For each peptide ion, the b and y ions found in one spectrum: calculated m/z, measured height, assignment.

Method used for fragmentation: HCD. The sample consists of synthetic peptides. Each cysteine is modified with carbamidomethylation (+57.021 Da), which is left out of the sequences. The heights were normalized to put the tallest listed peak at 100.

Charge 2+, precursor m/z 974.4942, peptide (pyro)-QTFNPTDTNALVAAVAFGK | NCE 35
147.113 19 y1
204.134 51 y2
213.087 5 b2
351.203 55 y3
360.155 7 b3
422.240 100 y4
474.198 35 b4
521.308 41 y5
571.251 6 b5
592.345 43 y6
663.382 66 y7
672.299 7 b6
737.899 30 y15^2
762.451 46 y8
875.535 39 y9
888.373 8 b8
946.572 28 y10
1060.615 28 y11
1073.453 31 b10
1161.663 29 y12
1276.690 32 y13
1377.737 14 y14
1474.790 27 y15

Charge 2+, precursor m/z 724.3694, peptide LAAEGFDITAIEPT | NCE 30
120.066 8 y1
185.128 6 b2
217.118 100 y2
256.166 2 b3
346.161 3 y3
385.208 2 b4
589.298 1 b6
704.325 6 b7
817.409 4 b8
918.457 3 b9
989.494 5 b10
1102.578 1 b11

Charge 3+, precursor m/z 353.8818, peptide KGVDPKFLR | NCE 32
175.119 75 y1
186.124 14 b2
282.187 5 y4^2
285.192 12 b3
288.203 14 y2
330.713 30 y5^2
400.219 38 b4
435.271 100 y3
466.272 4 y8^2
563.366 94 y4
660.419 5 y5

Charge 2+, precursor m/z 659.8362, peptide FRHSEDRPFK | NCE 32
304.177 60 b2
391.234 20 y3
464.723 100 b7^2
508.251 40 y8^2
547.335 100 y4
586.783 40 b9^2
657.310 60 b5
662.362 40 y5
772.337 100 b6
878.437 20 y7
1015.496 80 y8

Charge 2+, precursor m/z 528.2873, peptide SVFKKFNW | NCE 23
187.108 34 b2
205.097 12 y1
319.140 6 y2
334.176 5 b3
426.242 9 b7^2
435.237 100 y6^2
466.208 2 y3
484.771 9 y7^2
590.366 4 b5
594.303 10 y4
722.398 16 y5
737.434 6 b6
851.477 12 b7
869.467 59 y6

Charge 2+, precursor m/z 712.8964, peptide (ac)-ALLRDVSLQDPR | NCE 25
175.119 2 y1
272.172 100 y2
496.324 1 b4
611.351 3 b5
715.373 1 y6
814.442 3 y7
929.469 1 y8
1038.594 1 b9
1153.621 57 b10